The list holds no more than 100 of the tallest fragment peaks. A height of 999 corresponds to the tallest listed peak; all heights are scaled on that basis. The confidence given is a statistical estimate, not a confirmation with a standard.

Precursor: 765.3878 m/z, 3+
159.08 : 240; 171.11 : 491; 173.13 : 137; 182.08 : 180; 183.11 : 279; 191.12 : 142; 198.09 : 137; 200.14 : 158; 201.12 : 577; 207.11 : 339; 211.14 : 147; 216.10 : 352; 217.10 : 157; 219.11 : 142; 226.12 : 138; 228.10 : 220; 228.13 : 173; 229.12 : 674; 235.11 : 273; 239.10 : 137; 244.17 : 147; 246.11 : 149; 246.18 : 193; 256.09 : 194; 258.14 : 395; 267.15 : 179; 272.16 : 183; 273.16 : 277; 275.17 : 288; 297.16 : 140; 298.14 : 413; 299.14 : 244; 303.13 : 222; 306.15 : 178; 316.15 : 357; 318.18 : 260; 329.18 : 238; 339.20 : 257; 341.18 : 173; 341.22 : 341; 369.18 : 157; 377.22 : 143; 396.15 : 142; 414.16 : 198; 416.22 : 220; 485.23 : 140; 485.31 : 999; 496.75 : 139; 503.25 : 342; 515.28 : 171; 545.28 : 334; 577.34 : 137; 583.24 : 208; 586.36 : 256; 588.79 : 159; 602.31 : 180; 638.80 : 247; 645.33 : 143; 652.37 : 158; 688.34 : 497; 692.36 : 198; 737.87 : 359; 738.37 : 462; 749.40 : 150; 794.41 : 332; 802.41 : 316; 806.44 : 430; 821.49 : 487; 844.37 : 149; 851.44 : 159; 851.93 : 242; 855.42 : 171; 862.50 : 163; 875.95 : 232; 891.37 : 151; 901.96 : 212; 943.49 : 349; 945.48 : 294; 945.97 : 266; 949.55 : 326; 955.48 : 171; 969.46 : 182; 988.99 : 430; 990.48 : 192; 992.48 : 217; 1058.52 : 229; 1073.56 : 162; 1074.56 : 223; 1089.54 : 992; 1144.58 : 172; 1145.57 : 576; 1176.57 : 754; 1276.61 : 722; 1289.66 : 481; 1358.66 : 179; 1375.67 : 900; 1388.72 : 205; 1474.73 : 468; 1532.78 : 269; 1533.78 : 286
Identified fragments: 275.17 [y(2)], 485.31 [y(4)], 586.36 [y(5)], 806.44 [y(7)], 943.49 [y(8)], 1058.52 [y(9)], 1145.57 [y(10)], 1276.61 [y(11)], 638.80 [y(11)++], 1375.67 [y(12)], 688.34 [y(12)++], 1474.73 [y(13)], 737.87 [y(13)++], 794.41 [y(14)++], 851.44 [y(15)++], 901.96 [y(16)++], 945.48 [y(17)++], 988.99 [y(18)++], 171.11 [b(2)], 318.18 [b(3)], 258.14 [y(2)-NH3], 1358.66 [y(12)-NH3], 802.41 [b(8)-H2O], 303.13 [int(STN)], 329.18 [int(TNL)], 339.20 [int(PLQ)], 416.22 [int(STNL)], 738.37 [y(13)++ iso1], 851.93 [y(15)++ iso1]
Assignment: GLFSSTNLVVMSDHGYTPLQK
Estimated probability: 99%
Also possible: none
PTMs: none | Chemical formula: C102H160N26O32S | Calculated monoisotopic mass: 2293.1413 Da | Mass error: +0.1 ppm | Matched intensity: 39% | Cleavages seen: 16 of 20 | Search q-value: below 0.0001 | Measured neutral mass: 2293.142 Da | Residues the ladder does not order: G1-L2, G15-Y16, P18-L19, Q20-K21

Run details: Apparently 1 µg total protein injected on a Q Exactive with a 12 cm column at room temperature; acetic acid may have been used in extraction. Digestion protease: trypsin. The method of fragmentation was HCD.